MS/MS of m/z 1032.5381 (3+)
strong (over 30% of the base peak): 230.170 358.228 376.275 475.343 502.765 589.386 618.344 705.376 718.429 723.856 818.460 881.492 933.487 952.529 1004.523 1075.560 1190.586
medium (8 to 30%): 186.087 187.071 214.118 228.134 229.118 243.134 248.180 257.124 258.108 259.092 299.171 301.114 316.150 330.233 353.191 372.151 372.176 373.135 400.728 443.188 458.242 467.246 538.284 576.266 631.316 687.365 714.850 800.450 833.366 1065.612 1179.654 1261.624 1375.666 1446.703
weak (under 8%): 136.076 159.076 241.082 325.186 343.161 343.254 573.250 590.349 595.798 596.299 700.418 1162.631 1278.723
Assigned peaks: 376.275 = y1 +K[TMT6plex], 475.343 = y2 +V, 589.386 = y3 +N, 718.429 = y4 +E, 881.492 = y5 +Y, 952.529 = y6 +A, 1065.612 = y7 +L, 1179.654 = y8 +N, 1278.723 = y9 +V, 358.228 = b1 +[TMT6plex]-Q, 618.344 = b3 +PY, 705.376 = b4 +S, 818.460 = b5 +L, 933.487 = b6 +D, 1004.523 = b7 +A, 1075.560 = b8 +A, 1190.586 = b9 +D, 1261.624 = b10 +A, 1375.666 = b11 +N, 1446.703 = b12 +A, 700.418 = y4-H2O, 1162.631 = y8-NH3, 687.365 = b4-H2O, 800.450 = b5-H2O, 330.233 = a1, 590.349 = a3, 159.076 = internal DA-CO, 186.087 = internal AN, 187.071 = internal DA, 214.118 = internal VN, 228.134 = internal NL, 229.118 = internal LD, 241.082 = internal EE-H2O, 243.134 = internal IE, 257.124 = internal ANA, 258.108 = internal DAA, 259.092 = internal EE, 299.171 = internal NAI, 301.114 = internal DAN, 316.150 = internal SLD, 343.161 = internal EVN, 372.151 = internal ADAN, 372.176 = internal IEE, 373.135 = internal DAAD, 576.266 = internal PYSLD, 136.076 = Imm-Y, 230.170 = tag ion
Putative peptide: [TMT6plex]-QPYSLDAADANAIEEVNLAYENVK[TMT6plex]
Estimated confidence: 0.99
Other contenders: none in contention
Mods: a TMT 6/10/11-plex tag on the N-terminus and a TMT 6/10/11-plex tag on K24
Matched intensity: 81%
Bond coverage: 20 of 23
Observed mass: 3094.592 Da
Order taken from the database: P2-Y3, I13-E15

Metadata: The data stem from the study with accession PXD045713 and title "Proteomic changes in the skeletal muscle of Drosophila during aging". Derived from Drosophila melanogaster. The study asks how the skeletal muscle proteome of Drosophila changes with age, as part of work on the ubiquitin-conjugating enzyme UBE2D/eff in proteostasis. Thoraces from young (1-week) and old (8-week) male w1118 flies (5 biological replicates each) were TMT-labelled, pooled and fractionated, so every run holds all samples. Enzymatic digestion was performed using trypsin. Measured on Orbitrap Fusion (HCD).